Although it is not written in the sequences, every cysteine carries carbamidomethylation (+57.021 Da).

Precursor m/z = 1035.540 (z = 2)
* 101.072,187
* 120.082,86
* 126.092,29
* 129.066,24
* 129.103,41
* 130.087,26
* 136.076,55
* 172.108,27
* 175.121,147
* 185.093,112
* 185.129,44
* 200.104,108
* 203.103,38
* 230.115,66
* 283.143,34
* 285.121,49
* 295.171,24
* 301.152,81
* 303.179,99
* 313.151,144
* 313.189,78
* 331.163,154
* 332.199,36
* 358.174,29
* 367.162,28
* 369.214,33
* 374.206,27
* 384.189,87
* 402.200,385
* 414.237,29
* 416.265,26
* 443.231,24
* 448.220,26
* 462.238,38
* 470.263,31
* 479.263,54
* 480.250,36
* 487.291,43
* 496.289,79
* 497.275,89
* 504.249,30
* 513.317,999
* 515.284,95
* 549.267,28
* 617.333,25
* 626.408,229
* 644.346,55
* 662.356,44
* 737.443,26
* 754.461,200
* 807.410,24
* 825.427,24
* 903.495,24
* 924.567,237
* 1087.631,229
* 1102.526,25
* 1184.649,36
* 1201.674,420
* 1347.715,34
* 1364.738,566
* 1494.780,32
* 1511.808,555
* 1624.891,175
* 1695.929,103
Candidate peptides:
- TTQALFYNYK(mal)QLPIQR	0.99
Mods: malonylation on K10; Bond coverage: 13 of 15; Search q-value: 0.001; Order not fixed by the main ion series: N8-Y9
Matched peaks: 175.121 is y1; 303.179 is y2; 416.265 is y3; 513.317 is y4; 626.408 is y5; 754.461 is y6; 203.103 is b2; 331.163 is b3; 402.200 is b4; 515.284 is b5; 662.356 is b6; 825.427 is b7; 1102.526 is b9; 496.289 is y4-NH3; 737.443 is y6-NH3; 185.093 is b2-H2O; 313.151 is b3-H2O; 384.189 is b4-H2O; 497.275 is b5-H2O; 644.346 is b6-H2O; 807.410 is b7-H2O; 374.206 is a4; 487.291 is a5; 172.108 is internal QA-CO; 185.129 is internal AL; 200.104 is internal QA; 230.115 is internal TQ; 283.143 is internal TQA-H2O; 301.152 is internal TQA; 313.189 is internal QAL; 332.199 is internal ALF; 414.237 is internal TQAL; 101.072 is immonium Q; 120.082 is immonium F; 136.076 is immonium Y

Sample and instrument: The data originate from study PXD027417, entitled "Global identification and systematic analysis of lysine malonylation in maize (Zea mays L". Taxon: Zea mays. The sample: strain: Qingnong-11; material: young leaves; time: four-leaf stage; setting: greenhouse, 25 °C; extract: anti-malonyllysine antibody enrichment of tryptic peptides. Proteolytic enzyme: trypsin. Instrument and fragmentation method: Q Exactive Plus, HCD.